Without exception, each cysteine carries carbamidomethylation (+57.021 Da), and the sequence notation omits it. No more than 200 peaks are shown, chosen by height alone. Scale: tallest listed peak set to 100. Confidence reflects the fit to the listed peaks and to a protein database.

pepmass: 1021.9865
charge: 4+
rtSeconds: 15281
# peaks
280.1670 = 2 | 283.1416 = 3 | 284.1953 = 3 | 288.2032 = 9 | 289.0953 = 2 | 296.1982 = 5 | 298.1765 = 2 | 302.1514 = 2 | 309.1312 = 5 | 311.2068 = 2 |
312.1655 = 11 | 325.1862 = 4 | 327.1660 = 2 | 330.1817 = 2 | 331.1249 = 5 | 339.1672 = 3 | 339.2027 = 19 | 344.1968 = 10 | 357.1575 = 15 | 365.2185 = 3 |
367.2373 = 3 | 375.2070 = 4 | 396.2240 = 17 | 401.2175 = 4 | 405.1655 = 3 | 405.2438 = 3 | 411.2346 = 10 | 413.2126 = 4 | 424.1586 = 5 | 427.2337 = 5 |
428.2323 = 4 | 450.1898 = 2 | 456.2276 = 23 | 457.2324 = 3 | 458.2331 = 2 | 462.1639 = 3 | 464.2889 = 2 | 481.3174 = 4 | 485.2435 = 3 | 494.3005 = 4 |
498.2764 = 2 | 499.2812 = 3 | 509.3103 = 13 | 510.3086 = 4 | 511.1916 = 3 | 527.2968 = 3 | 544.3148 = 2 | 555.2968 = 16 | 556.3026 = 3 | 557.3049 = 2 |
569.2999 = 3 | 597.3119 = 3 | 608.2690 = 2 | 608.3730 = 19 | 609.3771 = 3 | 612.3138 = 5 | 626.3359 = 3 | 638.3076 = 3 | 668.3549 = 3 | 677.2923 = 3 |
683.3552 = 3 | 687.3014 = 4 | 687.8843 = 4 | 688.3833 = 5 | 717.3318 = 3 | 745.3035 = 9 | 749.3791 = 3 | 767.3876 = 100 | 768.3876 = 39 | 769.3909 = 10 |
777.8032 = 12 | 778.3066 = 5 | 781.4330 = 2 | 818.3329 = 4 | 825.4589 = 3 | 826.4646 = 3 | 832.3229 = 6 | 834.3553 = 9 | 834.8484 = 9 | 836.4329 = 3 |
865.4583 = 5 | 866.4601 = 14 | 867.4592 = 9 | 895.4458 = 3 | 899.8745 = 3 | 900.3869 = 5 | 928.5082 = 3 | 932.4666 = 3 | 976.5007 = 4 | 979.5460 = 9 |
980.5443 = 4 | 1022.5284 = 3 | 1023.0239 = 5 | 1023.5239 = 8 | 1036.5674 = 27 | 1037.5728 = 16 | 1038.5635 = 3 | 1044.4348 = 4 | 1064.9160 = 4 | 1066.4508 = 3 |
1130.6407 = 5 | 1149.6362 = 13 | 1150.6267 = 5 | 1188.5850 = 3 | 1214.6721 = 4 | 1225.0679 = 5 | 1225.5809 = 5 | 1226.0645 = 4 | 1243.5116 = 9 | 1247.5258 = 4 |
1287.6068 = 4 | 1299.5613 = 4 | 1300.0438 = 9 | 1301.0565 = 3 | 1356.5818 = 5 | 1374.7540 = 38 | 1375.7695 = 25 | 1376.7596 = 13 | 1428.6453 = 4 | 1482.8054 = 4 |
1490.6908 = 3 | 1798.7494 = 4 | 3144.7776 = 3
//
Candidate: NHGDSPHSPDMSYEIMSQDLQDLLPQLGLVPCVVVGH (0.99)
Chemical formula: C176H274N48O58S3
Calculated monoisotopic mass: 4083.9129 Da
Error: +1.0 ppm
Explained intensity: 59%
Bond coverage: 19 of 36
Protein's organism: Homo sapiens
Measured neutral mass: 4083.917 Da
Order taken from the database: N1-G3, P6-H7, P9-D10, M11-E14, S17-D19, L20-L23, P25-Q26, P31-V33, V35-H37
Fragment annotation: 767.3876 = y7; 768.3876 = y7 isotope; 1374.7540 = y13; 1036.5674 = y10; 456.2276 = internal VPCV; 339.2027 = internal LPQ; 396.2240 = internal PQLG; 555.2968 = internal PCVVV; 1037.5728 = y10 isotope; 357.1575 = internal VPC; 866.4601 = y8; 1149.6362 = y11; 509.3103 = internal PQLGL; 777.8032 = b14++; 312.1655 = y3; 411.2346 = y4; 769.3909 = y7 2nd isotope; 834.3553 = b15++; 745.3035 = b7; 867.4592 = y8 isotope; 979.5460 = y9; 832.3229 = b8; 424.1586 = b4; 688.3833 = y13++ isotope; 778.3066 = b14++ isotope; 309.1312 = b3; 331.1249 = internal SQD; 1064.9160 = b19++; 1044.4348 = b10; 510.3086 = internal PQLGL isotope; 980.5443 = y9 isotope; 687.8843 = y13++; 1299.5613 = b23++; 1798.7494 = b16; 457.2324 = internal VPCV isotope; 367.2373 = internal GLVP; 284.1953 = internal LGL; 899.8745 = b16++; 511.1916 = b5; 462.1639 = internal MSQD; 556.3026 = internal PCVVV isotope

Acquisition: This one is from Homo sapiens. The peptide ions were fragmented by HCD.